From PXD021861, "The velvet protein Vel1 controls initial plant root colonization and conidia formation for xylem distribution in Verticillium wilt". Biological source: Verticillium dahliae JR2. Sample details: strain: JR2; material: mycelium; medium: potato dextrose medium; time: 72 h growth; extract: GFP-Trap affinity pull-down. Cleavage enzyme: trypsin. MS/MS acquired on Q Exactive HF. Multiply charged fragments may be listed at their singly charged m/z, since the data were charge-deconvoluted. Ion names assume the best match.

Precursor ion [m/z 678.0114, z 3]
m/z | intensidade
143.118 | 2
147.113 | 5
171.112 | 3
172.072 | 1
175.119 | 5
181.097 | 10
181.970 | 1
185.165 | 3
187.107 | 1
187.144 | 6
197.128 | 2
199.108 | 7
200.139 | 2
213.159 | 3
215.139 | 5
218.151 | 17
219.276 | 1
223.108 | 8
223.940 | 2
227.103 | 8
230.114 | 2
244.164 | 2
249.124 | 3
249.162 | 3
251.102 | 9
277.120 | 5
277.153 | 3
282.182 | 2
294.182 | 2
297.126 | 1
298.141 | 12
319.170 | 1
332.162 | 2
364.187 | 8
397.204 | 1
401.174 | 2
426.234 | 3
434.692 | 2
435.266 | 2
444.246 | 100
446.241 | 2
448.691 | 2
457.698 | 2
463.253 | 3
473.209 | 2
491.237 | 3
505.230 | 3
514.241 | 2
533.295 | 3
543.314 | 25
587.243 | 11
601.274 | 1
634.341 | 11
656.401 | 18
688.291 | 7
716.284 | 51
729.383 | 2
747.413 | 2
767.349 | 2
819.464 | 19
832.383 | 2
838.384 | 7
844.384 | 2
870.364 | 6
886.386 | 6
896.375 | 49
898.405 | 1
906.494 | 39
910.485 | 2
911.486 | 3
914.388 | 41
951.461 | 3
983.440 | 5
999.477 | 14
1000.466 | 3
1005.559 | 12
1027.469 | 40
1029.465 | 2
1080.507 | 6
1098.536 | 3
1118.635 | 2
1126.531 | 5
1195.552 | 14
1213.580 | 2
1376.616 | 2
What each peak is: y1 +K (147.113); y2 +A (218.151); y4 +PE (444.246); y5 +V (543.314); y6 +I (656.401); y7 +Y (819.464); y8 +S (906.494); y9 +V (1005.559); y10 +L (1118.635); b3 +RDE (401.174); b5 +GE (587.243); b6 +E (716.284); b8 +PT (914.388); b8^2 (457.698); b9 +L (1027.469); b9^2 (514.241); b10 +V (1126.531); b11 +S (1213.580); b12 +Y (1376.616); y2-H2O (200.139); y4-H2O (426.234); b8-H2O (896.375); b8-H2O^2 (448.691); b9-H2O^2 (505.230); b11-H2O (1195.552); a6 (688.291); a8 (886.386); a9 (999.477); int(PT-CO) (171.112); int(PT-H2O) (181.097); int(LV-CO) (185.165); int(VS) (187.107); int(TL-CO) (187.144); int(VP) (197.128); int(PT) (199.108); int(LV) (213.159); int(TL) (215.139); int(SY-CO) (223.108); int(EP) (227.103); int(YI-CO) (249.162); int(SY) (251.102); int(YI) (277.153); int(PEA) (298.141); int(SYI) (364.187); int(LVSY) (463.253)
Suggested sequence: RDEGEEPTLVSYIVPEAK - almost certain
Modifications: none
Chemical formula: C89H142N22O32
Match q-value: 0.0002
Precursor neutral mass: 2031.012 Da